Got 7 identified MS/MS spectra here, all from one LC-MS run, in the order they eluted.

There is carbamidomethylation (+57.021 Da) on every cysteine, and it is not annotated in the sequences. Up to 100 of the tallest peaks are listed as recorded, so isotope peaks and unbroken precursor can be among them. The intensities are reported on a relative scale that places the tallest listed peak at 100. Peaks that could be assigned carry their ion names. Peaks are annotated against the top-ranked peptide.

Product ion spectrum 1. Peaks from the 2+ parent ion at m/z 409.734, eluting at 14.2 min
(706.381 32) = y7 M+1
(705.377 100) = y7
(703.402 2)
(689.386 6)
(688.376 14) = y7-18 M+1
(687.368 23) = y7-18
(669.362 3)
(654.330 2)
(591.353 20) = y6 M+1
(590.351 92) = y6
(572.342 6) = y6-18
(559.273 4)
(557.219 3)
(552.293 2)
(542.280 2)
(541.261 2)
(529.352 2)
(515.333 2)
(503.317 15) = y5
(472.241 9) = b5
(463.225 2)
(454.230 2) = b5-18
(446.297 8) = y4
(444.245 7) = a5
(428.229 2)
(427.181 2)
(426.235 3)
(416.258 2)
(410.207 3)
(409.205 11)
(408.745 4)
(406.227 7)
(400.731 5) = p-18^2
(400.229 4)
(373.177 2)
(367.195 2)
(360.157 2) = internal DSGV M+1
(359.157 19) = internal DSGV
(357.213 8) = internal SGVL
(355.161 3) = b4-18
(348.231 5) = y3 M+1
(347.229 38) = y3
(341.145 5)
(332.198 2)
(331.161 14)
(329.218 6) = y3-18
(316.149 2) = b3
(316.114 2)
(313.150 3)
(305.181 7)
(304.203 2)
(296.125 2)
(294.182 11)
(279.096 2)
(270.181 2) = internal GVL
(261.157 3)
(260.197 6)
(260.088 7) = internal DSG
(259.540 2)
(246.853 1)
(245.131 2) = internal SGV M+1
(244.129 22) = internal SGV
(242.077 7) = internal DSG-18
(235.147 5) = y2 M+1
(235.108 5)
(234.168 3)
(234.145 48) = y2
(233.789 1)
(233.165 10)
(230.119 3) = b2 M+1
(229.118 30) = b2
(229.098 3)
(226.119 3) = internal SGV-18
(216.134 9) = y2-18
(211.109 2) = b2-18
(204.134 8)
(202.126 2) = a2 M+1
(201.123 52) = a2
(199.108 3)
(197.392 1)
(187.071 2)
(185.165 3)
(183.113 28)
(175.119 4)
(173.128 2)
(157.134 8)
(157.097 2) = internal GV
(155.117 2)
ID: LDSGVLSK
Assignment confidence: secure, 99%
Elemental formula: C35H63N9O13

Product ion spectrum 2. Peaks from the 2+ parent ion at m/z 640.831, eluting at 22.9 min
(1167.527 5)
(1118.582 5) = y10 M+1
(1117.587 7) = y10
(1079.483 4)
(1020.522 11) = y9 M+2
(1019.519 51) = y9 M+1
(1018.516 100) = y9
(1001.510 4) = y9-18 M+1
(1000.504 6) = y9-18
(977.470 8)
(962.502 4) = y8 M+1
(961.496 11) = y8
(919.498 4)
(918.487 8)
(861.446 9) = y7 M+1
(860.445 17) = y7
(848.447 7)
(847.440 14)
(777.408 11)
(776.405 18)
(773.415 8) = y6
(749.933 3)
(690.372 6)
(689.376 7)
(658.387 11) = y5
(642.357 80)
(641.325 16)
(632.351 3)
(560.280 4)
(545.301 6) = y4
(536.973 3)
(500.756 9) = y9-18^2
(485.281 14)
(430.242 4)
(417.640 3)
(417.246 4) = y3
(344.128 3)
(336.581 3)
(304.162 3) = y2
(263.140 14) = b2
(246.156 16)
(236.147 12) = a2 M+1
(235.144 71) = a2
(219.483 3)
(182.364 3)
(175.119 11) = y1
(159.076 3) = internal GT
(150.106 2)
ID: YVGTSDLQLER
Assignment confidence: probable, 90%
Elemental formula: C55H89N15O20

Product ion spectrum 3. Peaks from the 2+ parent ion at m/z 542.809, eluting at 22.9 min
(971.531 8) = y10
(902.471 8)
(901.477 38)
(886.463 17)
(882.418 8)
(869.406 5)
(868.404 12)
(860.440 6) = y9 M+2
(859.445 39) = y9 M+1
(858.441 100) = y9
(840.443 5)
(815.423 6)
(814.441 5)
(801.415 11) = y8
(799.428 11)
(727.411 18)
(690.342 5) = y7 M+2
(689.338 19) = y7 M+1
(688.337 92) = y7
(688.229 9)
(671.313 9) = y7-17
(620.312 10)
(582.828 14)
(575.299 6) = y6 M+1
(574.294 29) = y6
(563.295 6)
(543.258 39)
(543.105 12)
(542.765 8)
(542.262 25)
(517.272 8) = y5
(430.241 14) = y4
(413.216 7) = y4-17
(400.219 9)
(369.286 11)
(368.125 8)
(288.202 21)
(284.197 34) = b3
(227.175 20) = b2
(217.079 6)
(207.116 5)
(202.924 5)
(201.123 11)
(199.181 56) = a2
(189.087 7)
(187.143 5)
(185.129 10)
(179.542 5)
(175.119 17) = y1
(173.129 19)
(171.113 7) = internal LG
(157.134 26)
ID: LLGINGSPASR
Assignment confidence: secure, 99%
Elemental formula: C46H81N15O15

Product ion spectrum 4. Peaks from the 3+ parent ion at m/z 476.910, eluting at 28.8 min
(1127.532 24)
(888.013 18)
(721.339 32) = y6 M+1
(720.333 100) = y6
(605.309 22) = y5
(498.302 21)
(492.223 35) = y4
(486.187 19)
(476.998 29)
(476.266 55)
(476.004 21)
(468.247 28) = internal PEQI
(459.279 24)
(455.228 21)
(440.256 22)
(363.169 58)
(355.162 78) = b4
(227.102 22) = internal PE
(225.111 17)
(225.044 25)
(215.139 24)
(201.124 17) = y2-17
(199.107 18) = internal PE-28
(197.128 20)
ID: GAPEQILDLCNAK
Assignment confidence: probable, 90%
Elemental formula: C60H101N17O21S

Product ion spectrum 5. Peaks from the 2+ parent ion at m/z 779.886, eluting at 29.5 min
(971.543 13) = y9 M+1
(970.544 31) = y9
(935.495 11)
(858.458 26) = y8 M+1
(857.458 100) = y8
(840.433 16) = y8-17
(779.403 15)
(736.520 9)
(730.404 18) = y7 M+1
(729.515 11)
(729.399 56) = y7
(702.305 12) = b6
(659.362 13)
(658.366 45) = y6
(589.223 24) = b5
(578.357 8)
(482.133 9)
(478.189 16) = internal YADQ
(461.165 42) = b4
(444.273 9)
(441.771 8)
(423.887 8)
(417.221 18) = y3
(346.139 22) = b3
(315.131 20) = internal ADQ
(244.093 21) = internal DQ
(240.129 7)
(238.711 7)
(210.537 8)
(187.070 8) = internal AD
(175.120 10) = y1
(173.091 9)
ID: [Gln->pyro-Glu]-QYADQIQAGALNQR
Assignment confidence: secure, 99%
Elemental formula: C66H103N21O23

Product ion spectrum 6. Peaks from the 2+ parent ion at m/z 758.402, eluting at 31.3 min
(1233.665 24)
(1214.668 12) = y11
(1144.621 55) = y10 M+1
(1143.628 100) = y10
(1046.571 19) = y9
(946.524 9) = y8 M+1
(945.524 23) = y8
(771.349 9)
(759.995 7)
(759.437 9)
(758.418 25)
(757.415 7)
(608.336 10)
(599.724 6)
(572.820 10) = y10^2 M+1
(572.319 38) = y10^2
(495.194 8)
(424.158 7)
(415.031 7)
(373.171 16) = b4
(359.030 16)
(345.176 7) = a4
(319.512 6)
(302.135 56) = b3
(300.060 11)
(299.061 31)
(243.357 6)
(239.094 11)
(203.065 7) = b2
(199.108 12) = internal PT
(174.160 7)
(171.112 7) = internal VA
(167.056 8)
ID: SDVAPTSQELDLLK
Assignment confidence: probable, 90%
Elemental formula: C65H110N16O25

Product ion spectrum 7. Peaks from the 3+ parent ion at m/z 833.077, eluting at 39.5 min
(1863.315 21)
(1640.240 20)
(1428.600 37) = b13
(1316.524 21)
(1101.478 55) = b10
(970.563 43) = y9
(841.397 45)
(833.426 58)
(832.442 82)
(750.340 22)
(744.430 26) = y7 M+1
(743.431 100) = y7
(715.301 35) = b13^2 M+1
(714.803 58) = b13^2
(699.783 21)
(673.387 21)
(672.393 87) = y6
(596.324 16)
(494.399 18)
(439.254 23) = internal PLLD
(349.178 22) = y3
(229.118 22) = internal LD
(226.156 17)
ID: IGTDAHLYDDPDDVNIAPLLDSK
Assignment confidence: probable, 90%
Elemental formula: C109H169N27O40

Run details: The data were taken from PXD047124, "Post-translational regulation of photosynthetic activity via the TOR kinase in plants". The analysed material came from Nicotiana benthamiana. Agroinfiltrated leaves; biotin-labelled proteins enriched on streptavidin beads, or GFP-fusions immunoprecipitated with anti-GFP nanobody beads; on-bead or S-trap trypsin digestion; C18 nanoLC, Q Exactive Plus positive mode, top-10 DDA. Conditions of this sample: material: leaf; treatment: biotin labelling; extract: streptavidin enrichment of biotinylated proteins. Proteolysis: trypsin. Precursors were fragmented using HCD.